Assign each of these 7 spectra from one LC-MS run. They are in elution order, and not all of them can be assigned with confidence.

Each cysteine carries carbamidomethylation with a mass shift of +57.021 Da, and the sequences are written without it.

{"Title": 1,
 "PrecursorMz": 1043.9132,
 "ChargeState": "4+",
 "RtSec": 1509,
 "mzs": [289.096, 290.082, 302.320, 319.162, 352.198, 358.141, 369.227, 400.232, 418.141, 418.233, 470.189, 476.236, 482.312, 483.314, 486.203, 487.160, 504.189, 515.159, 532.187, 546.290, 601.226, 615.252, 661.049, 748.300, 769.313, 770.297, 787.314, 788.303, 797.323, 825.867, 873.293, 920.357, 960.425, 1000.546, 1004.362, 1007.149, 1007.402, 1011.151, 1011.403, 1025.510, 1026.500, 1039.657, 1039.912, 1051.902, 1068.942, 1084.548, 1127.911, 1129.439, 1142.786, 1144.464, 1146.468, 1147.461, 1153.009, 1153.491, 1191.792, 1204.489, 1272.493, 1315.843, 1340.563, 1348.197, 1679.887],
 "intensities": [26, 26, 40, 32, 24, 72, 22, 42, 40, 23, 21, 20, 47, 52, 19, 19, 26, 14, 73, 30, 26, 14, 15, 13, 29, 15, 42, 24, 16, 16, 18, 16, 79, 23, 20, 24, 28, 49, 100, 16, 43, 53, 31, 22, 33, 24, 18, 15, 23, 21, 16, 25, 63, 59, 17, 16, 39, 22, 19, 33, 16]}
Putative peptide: CEQNPSAGCAAGCQTCNPADQTCTACTDSSHNIQVDGK via the M+2 peak
Assignment confidence: 70%
Close rivals: CEQNPSAGCAAGCQ(deam)TCNPADQTCTACTDSSHNIQVDGK via the M+1 peak (10%); CEQNPSAGCAAGCQTCN(deam)PADQTCTACTDSSHNIQVDGK via the M+1 peak (5%)
Observed mass: 4171.624 Da (M+2 peak)
Marked peaks (first sequence):
int(AGC)	289.096
b2	290.082
y3	319.162
b3	418.141
y4	418.233
a4	504.189
b4-NH3	515.159
b4	532.187
y5	546.290
b7-NH3	770.297
b7	787.314
b9	1004.362
y19^2	1068.942
y10	1084.548
y21^2	1153.009
y24^2	1340.563

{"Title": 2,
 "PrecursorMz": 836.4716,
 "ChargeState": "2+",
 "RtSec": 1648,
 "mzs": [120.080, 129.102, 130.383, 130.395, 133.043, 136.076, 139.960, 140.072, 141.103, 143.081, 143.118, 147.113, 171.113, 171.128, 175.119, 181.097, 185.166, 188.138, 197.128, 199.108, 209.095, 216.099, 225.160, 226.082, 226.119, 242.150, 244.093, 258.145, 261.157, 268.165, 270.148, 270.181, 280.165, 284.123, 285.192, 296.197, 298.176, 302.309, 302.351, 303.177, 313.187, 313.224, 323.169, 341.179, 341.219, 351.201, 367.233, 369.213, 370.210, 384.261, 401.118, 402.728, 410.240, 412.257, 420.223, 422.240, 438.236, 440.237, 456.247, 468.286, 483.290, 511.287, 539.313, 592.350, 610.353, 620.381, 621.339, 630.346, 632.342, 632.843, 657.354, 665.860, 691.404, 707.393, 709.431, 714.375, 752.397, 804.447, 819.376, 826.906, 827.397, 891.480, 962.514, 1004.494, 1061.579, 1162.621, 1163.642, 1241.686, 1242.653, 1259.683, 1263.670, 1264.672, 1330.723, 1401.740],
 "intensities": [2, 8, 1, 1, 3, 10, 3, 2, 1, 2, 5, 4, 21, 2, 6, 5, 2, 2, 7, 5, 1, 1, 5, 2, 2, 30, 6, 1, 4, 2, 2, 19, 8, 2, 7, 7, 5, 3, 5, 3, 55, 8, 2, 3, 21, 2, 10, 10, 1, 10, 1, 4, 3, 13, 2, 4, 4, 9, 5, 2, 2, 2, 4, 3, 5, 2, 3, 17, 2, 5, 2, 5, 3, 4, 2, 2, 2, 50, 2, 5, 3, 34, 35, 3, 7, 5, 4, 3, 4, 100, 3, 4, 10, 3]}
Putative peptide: VAVAAPTVASPPAVHQR via the M+1 peak
Assignment confidence: 99%
Elemental formula: C74H123N23O21 | Theoretical neutral mass: 1669.9264 Da | Explained intensity: 76% | Observed mass: 1670.929 Da (M+1 peak)
Marked peaks:
int(AA)	143.081
a2	143.118
b2	171.113
y1	175.119
int(PT-H2O)	181.097
int(PT)	199.108
int(AVA)	242.150
int(VAS)	258.145
int(PAV)	268.165
b3	270.181
int(PTV-H2O)	280.165
int(PTV)	298.176
y2	303.177
int(AVAA)	313.187
a4	313.224
int(AAPT)	341.179
b4	341.219
int(APTV)	369.213
a5	384.261
b5	412.257
y3	440.237
int(PTVAS)	456.247
y4	539.313
b7-H2O	592.350
b7	610.353
y12-H2O^2	621.339
y12^2	630.346
y13-NH3^2	657.354
y13^2	665.860
b8-H2O	691.404
y6	707.393
b8	709.431
y7	804.447
y8	891.480
y9	962.514
b12	1061.579
y11	1162.621
y12-H2O	1241.686
y12-NH3	1242.653
y12	1259.683
y13	1330.723
y14	1401.740

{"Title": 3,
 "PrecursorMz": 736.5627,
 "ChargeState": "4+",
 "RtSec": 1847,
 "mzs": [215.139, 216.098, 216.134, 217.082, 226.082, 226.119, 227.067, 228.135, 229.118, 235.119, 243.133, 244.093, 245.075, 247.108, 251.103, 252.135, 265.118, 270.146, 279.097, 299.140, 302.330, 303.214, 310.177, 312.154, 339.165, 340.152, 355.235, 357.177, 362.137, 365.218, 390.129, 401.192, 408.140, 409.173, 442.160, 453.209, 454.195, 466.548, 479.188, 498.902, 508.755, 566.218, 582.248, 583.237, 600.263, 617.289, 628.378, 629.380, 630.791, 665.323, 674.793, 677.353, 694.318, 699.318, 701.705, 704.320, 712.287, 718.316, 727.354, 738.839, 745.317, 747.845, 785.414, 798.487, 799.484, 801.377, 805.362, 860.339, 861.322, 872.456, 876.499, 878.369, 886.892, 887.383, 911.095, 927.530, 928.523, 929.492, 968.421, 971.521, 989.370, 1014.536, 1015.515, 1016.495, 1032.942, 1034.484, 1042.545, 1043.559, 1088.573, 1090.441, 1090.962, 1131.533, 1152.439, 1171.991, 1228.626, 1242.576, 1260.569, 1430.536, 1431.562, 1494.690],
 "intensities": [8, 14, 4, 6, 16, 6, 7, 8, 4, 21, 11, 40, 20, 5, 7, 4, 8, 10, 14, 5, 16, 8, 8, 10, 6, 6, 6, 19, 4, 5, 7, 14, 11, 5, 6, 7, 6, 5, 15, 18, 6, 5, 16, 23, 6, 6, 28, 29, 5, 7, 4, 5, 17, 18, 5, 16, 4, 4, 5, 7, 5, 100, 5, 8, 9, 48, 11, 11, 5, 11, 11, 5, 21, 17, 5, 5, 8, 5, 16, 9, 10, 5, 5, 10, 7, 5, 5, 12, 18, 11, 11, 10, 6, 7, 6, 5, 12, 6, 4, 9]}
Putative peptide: QDINEYDEYYDPHEDSKPSSGYYK via the M+1 peak
Assignment confidence: 99%
Elemental formula: C130H176N30O49 | Theoretical neutral mass: 2941.2202 Da | Explained intensity: 64% | Observed mass: 2942.222 Da (M+1 peak)
Marked peaks:
a2	216.098
int(SK)	216.134
int(DE-CO)	217.082
b2-H2O	226.082
b2-NH3	227.067
int(IN)	228.135
int(DI)	229.118
int(PH)	235.119
b2	244.093
int(DE)	245.075
int(YD-CO)	251.103
int(YD)	279.097
y2	310.177
b3-H2O	339.165
b3-NH3	340.152
b3	357.177
int(EYD-H2O)	390.129
y7^2	401.192
int(EYD)	408.140
int(YYD)	442.160
b4-H2O	453.209
b4-NH3	454.195
y12^3	466.548
int(DPHE)	479.188
y13^3	498.902
y9^2	508.755
int(PHEDS)	566.218
b5-H2O	582.248
b5-NH3	583.237
b5	600.263
y5	617.289
y11^2	630.791
int(PHEDSK)	694.318
y12^2	699.318
y6	704.320
y13-H2O^2	738.839
b6-H2O	745.317
y13^2	747.845
y7	801.377
y14^2	805.362
b7-H2O	860.339
b7-NH3	861.322
y15^2	886.892
y16^2	968.421
y9	1016.495
y17^2	1032.942
y10	1131.533
b9-H2O	1152.439
y19^2	1171.991
y11-H2O	1242.576
y11	1260.569
b11-H2O	1430.536
y13	1494.690

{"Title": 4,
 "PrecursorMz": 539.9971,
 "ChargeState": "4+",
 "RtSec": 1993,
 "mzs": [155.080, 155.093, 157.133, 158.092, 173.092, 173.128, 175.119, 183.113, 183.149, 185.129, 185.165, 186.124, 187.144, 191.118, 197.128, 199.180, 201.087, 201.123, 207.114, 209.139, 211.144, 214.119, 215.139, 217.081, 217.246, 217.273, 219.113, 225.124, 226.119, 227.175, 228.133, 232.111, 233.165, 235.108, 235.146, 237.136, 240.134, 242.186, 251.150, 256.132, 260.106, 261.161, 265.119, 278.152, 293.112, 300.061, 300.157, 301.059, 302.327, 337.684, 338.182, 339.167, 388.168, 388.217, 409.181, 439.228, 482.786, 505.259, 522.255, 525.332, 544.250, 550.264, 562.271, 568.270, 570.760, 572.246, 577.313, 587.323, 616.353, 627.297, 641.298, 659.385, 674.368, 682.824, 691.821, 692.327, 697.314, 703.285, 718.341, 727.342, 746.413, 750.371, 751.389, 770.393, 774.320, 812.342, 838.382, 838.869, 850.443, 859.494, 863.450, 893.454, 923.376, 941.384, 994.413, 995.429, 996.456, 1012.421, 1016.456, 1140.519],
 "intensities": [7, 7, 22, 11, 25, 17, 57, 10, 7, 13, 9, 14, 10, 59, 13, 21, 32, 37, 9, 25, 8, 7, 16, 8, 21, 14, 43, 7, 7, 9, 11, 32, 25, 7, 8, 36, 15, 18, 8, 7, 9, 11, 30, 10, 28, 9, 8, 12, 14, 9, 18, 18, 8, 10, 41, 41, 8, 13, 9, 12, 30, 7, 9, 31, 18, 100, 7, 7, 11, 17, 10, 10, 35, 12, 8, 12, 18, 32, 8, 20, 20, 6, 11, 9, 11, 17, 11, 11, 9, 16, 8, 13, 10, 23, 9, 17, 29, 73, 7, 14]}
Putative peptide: HVGDYMAELKAEDEETYR via the M+1 peak
Assignment confidence: 99%
Elemental formula: C92H138N24O34S | Theoretical neutral mass: 2154.9528 Da | Explained intensity: 40% | Observed mass: 2155.959 Da (M+1 peak)
Marked peaks:
y1-NH3	158.092
y1	175.119
a2	209.139
b2	237.136
y2	338.182
b4	409.181
y3	439.228
a5	544.250
y4-H2O	550.264
y4	568.270
y9^2	570.760
b5	572.246
y10^2	627.297
y11-H2O^2	682.824
y11^2	691.821
y11^2 M+1	692.327
y5	697.314
b6	703.285
y12-H2O^2	718.341
y12^2	727.342
b7	774.320
y6	812.342
y7-H2O	923.376
y7	941.384
y8-H2O	994.413
y8	1012.421
b9	1016.456
y9	1140.519

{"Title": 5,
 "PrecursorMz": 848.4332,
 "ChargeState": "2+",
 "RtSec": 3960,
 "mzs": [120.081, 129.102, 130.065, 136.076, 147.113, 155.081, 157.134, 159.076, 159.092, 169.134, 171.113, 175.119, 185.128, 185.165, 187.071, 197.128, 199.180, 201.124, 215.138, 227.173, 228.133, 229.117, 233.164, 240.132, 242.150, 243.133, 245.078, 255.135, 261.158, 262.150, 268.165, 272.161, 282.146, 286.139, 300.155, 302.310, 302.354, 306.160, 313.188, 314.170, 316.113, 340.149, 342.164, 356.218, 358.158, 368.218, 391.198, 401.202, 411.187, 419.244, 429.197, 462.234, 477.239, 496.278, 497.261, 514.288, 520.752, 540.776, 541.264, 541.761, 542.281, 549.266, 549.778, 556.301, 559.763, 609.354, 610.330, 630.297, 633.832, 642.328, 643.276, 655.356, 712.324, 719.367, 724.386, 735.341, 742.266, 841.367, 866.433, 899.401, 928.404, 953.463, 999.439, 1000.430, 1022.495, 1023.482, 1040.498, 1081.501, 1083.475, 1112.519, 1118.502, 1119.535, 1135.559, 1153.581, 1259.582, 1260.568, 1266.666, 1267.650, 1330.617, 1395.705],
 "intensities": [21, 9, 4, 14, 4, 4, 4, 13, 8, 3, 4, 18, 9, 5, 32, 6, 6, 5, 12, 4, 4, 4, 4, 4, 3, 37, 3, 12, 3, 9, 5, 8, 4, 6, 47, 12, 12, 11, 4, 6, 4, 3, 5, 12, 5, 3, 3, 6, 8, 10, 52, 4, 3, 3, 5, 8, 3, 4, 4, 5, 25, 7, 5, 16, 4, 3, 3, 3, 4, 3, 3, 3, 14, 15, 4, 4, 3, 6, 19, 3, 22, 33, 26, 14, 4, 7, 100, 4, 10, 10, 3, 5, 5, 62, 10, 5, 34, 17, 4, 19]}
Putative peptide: DALELLSSFYHLMR via the M+1 peak
Assignment confidence: 99%
Elemental formula: C77H119N19O22S | Theoretical neutral mass: 1693.8498 Da | Explained intensity: 64% | Observed mass: 1694.852 Da (M+1 peak)
Marked peaks:
imm F	120.081
imm Y	136.076
int(AL-CO)	157.134
a2	159.076
y1	175.119
int(AL)	185.128
b2	187.071
int(LL-CO)	199.180
int(LS)	201.124
int(LE-CO)	215.138
int(LL)	227.173
int(LE)	243.133
a3	272.161
b3-H2O	282.146
b3	300.155
y2	306.160
int(ALE)	314.170
int(LEL)	356.218
a4	401.202
b4-H2O	411.187
y3	419.244
b4	429.197
y7^2	477.239
a5	514.288
y8^2	520.752
b5	542.281
y4	556.301
y10^2	633.832
y5	719.367
b7-H2O	724.386
y6	866.433
y7	953.463
y8-H2O	1022.495
y8	1040.498
y9	1153.581
y10	1266.666
y11	1395.705

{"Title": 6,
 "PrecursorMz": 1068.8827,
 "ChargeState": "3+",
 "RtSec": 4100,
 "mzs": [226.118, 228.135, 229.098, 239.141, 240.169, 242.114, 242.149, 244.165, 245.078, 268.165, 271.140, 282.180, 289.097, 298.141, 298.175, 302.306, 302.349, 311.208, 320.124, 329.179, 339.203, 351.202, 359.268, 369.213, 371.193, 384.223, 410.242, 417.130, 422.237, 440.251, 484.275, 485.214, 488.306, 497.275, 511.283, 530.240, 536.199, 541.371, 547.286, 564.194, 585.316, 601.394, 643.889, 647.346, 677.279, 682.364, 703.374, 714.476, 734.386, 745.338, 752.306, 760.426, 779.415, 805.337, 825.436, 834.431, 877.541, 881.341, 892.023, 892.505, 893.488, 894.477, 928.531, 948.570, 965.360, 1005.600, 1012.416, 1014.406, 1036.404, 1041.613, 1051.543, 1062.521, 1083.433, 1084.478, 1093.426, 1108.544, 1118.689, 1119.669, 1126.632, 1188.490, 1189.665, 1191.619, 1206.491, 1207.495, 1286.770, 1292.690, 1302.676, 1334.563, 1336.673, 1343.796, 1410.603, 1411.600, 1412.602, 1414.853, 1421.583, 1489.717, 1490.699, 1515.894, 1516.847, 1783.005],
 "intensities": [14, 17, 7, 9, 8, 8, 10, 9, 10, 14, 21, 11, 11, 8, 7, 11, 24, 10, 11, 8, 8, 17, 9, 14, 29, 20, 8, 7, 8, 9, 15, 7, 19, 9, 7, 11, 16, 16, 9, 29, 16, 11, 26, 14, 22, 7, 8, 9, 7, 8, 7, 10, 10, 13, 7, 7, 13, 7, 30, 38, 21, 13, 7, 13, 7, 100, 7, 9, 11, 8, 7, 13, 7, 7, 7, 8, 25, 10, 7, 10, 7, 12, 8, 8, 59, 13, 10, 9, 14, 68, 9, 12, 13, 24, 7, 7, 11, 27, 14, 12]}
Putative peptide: DEDGFIQCAGIQSPGLTAGPAIGAYLIELVK via the M+1 peak
Assignment confidence: 99%
Elemental formula: C143H227N35O46S | Theoretical neutral mass: 3202.6220 Da | Explained intensity: 54% | Observed mass: 3203.626 Da (M+1 peak)
Marked peaks:
int(AGP)	226.118
int(SPG)	242.114
int(IQ)	242.149
b2	245.078
int(PGL)	268.165
int(PAI)	282.180
int(QC)	289.097
int(DGF)	320.124
int(IQS)	329.179
int(GPAI)	339.203
y3	359.268
int(PGLT)	369.213
int(PAIGA)	410.242
b4	417.130
int(PGLTA)	440.251
y4	488.306
int(PGLTAG)	497.275
a5	536.199
b5	564.194
y5	601.394
y12^2	643.889
b6	677.279
y6	714.476
b7	805.337
y7	877.541
y18^2	892.023
y8	948.570
b8	965.360
y9	1005.600
b9	1036.404
b10	1093.426
y10	1118.689
b11-H2O	1188.490
y24-NH3^2	1191.619
b11	1206.491
b11 M+1	1207.495
y12	1286.770
b12	1334.563
y13	1343.796
y14	1414.853
b13	1421.583
y15	1515.894
y18	1783.005

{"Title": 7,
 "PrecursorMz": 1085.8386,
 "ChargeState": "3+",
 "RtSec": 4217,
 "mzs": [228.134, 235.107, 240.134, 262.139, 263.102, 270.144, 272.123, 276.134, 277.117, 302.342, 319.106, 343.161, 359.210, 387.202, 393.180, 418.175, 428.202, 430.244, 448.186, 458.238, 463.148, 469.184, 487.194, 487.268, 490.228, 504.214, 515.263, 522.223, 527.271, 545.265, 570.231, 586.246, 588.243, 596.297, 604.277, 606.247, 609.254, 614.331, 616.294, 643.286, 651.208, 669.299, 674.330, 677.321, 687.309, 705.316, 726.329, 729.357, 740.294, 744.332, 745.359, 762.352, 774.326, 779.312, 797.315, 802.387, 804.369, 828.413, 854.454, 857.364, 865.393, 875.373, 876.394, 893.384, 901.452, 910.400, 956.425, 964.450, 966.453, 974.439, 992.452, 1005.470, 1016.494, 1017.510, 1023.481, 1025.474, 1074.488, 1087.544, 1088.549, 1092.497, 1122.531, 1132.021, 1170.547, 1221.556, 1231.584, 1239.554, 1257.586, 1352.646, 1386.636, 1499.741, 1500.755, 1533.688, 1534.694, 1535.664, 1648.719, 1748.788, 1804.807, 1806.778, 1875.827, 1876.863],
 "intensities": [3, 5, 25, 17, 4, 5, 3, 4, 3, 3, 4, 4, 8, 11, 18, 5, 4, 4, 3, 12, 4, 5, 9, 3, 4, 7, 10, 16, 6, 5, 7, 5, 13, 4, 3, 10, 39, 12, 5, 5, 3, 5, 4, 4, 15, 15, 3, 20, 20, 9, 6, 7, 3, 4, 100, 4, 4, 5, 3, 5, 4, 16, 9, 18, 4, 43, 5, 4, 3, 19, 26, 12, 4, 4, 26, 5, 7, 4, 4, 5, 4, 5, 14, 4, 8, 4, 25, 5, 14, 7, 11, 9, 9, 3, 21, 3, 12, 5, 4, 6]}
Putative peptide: TSVCSAVGMVPAAFAGVDFESFLIGMSEMDK via the M+2 peak
Assignment confidence: 99%
Elemental formula: C142H221N33O46S4 | Theoretical neutral mass: 3252.4851 Da | Explained intensity: 72% | Observed mass: 3254.494 Da (M+2 peak)
Marked peaks:
int(AVG)	228.134
int(SF)	235.107
int(PAA)	240.134
y2	262.139
int(DF)	263.102
b3-H2O	270.144
int(GVD)	272.123
int(FAG)	276.134
int(FE)	277.117
int(CSA)	319.106
int(AGVD)	343.161
int(PAAF)	387.202
y3	393.180
int(VCSA)	418.175
b4	448.186
int(PAAFA)	458.238
int(SEMD)	463.148
y4-H2O	504.214
int(PAAFAG)	515.263
y4	522.223
b6-H2O	588.243
b6	606.247
y5	609.254
b7-H2O	687.309
b7	705.316
y6	740.294
b8-H2O	744.332
b8	762.352
y7-H2O	779.312
y7	797.315
y15-H2O^2	865.393
b9-H2O	875.373
b9	893.384
y8	910.400
a10	964.450
b10-H2O	974.439
b10	992.452
y9-H2O	1005.470
y9	1023.481
y20-NH3^2	1074.488
y21-H2O^2	1122.531
y10	1170.547
b13	1231.584
y11	1257.586
y12	1386.636
y13	1533.688
y13 M+1	1534.694
y14	1648.719
y16	1804.807
y17	1875.827

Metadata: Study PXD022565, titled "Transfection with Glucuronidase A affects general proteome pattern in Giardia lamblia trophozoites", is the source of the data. The sample originates from Giardia duodenalis assemblage B. Sample conditions: strain: WBC6; material: trophozoites; genotype: wild type (untransfected); medium: modified TYI-S-33. Peptides were produced with trypsin as the protease. The measurements used Q Exactive HF as the mass spectrometer and HCD for fragmentation.